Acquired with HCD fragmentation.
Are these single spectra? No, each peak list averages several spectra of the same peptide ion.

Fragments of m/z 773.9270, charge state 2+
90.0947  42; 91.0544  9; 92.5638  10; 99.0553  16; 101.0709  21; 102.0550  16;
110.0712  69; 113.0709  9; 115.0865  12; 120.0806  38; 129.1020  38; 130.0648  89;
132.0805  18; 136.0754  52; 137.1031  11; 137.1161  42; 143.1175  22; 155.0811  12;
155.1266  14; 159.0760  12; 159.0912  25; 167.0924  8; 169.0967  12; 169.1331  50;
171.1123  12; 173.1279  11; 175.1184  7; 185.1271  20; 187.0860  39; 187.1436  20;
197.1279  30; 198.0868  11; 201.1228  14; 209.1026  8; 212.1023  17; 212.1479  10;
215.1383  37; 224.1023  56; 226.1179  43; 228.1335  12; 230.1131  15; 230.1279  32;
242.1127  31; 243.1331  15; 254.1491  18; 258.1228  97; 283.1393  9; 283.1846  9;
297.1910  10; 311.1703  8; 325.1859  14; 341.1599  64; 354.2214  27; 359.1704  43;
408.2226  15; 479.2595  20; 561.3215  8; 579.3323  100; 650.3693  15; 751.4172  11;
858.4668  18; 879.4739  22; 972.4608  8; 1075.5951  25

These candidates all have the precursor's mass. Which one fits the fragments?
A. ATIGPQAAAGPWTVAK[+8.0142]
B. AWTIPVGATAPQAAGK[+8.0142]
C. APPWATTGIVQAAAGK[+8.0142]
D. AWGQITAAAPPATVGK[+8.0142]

Pick B, AWTIPVGATAPQAAGK[+8.0142].

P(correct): 99%
Annotation: immonium Q (101.07); y1-H2O (137.12); y1 (155.13); immonium W (159.09); GAT-H2O internal (212.10); y2 (212.15); VGA internal (228.13); GAT internal (230.11); a2 (230.13); PVG internal (254.15); b2 (258.12); y3 (283.18); PVGA internal (325.19); b3-H2O (341.16); y4 (354.22); b3 (359.17); y6 (579.33); y7 (650.37); y8 (751.42); y10 (879.47); y12 (1075.60)